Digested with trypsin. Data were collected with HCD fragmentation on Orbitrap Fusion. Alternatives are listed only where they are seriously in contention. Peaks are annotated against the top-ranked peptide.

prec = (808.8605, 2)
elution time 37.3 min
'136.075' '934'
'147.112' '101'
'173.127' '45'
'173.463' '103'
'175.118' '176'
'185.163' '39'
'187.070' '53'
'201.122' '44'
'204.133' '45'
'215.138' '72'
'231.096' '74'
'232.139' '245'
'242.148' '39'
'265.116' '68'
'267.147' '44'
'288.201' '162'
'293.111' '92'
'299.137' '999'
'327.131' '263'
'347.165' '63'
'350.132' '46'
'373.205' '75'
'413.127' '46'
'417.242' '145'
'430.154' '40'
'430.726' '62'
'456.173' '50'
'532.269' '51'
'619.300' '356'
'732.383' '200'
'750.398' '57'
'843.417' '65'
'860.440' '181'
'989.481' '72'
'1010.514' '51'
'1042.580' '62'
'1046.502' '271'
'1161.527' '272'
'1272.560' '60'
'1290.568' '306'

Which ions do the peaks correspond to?
- y1, 175.118
- y2, 288.201
- y3, 417.242
- y4, 532.269
- y5, 619.300
- y6, 732.383
- y7, 860.440
- y7 2+, 430.726
- y8, 989.481
- y9, 1046.502
- y10, 1161.527
- y11, 1290.568
- b2, 327.131
- b3, 456.173
- y7-NH3, 843.417
- y11-H2O, 1272.560
- a2, 299.137
- internal IS-CO, 173.127
- internal GE, 187.070
- internal IS, 201.122
- internal QI, 242.148
- internal YE-CO, 265.116
- internal YE, 293.111
- internal DGEQ, 430.154
- imm. Y, 136.075

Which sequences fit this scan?
YYEDGEQISDEIR
Certainty: 99%

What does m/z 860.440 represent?
m/z 860.440 = y7; the last 7 residues (QISDEIR), charge 1+.

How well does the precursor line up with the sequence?
The m/z calculates to 808.8574, so the error is +3.9 ppm.